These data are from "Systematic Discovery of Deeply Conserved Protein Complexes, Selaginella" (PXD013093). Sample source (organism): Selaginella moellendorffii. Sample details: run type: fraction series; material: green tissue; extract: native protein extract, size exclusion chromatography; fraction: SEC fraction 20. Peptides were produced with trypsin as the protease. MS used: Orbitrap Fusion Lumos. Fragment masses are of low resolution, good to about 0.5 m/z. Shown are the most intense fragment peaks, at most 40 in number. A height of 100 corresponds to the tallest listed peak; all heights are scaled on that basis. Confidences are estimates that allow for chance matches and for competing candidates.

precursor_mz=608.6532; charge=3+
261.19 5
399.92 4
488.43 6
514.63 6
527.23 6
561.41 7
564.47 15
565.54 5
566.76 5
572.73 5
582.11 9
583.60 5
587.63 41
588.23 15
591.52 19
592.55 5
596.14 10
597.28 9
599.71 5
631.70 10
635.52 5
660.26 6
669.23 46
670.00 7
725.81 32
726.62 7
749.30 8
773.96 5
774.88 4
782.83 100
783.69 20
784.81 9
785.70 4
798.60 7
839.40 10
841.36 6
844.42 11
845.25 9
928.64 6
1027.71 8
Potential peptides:
1) M[+15.9949]LNLGNLAEEVQIAHR: weak, 60%
Assignments:
583.60 y10²⁺
669.23 y12²⁺
725.81 y13²⁺
782.83 y14²⁺
839.40 y15²⁺
261.19 b2
488.43 b4
631.70 y11-H2O²⁺ or y11-NH3²⁺